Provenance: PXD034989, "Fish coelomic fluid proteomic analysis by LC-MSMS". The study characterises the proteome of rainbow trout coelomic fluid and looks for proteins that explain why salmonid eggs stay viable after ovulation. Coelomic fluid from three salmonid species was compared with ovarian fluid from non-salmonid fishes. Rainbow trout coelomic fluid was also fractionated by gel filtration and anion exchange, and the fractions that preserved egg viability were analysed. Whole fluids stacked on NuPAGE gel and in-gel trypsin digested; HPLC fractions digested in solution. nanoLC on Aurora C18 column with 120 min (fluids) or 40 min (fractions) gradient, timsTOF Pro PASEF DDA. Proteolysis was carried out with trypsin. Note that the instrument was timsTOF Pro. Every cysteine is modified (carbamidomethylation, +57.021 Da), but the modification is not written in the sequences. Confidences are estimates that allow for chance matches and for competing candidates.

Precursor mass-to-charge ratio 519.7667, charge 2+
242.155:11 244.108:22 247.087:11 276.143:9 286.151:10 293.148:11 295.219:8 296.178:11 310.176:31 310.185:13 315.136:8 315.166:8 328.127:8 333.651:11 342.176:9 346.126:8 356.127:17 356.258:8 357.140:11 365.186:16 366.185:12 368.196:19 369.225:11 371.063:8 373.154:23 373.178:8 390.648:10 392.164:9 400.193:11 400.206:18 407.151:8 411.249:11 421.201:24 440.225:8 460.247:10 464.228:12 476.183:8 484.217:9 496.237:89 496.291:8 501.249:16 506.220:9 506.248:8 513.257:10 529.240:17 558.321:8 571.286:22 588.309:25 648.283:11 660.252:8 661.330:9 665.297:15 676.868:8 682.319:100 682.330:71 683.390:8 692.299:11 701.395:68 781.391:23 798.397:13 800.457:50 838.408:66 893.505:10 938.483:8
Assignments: 293.148 y2-NH3 | 310.176 y2 | 496.237 y4 | 665.297 y5-NH3 | 682.319 y5 | 781.391 y6 | 838.408 y7
Candidate: TVGVWGEYK
Confidence: firm, 99%
Modifications: none
Molecular formula: C49H71N11O14
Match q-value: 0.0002
Protein match: Biliverdin reductase B (blvrb, A0A8C9XM92)
Measured neutral mass: 1037.519 Da
Residues the ladder does not order: T1-V2, G6-E7, Y8-K9